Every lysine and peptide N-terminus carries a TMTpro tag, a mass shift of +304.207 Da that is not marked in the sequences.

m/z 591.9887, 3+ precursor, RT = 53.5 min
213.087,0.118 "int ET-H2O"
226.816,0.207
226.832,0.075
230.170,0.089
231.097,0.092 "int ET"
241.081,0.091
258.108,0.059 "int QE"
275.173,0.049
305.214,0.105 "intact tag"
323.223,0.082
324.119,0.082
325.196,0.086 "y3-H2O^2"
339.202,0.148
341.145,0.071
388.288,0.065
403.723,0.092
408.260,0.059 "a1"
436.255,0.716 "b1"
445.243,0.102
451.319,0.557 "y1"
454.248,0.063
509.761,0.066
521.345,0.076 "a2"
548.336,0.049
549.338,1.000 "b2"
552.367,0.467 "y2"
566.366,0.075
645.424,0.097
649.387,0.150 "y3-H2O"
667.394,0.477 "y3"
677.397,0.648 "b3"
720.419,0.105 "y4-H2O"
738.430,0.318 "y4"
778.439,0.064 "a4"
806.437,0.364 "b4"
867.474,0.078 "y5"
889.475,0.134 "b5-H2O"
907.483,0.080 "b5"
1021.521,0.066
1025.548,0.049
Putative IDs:
* MIQETEADTK, firm, 99%
Molecular formula: C63[13C]14H130N14[15N]4O26S | Share of listed intensity explained: 78% | Protein's organism: Bdellovibrio bacteriovorus | Precursor neutral mass: 1772.944 Da

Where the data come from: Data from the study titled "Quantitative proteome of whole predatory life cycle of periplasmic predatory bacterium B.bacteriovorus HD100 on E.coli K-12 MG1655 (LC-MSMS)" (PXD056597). The sample originates from Bdellovibrio bacteriovorus HD100. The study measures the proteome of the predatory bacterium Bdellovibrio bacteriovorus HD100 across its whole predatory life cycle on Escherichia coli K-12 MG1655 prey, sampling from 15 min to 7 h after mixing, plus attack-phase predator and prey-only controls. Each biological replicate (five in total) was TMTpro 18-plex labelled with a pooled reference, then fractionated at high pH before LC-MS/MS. Experimental condition: strain: HD100 and K-12 MG1655; material: cell pellet; genotype: wild type; medium: Ca/HEPES buffer. The digestion used trypsin. Instrument used: Orbitrap Fusion Lumos.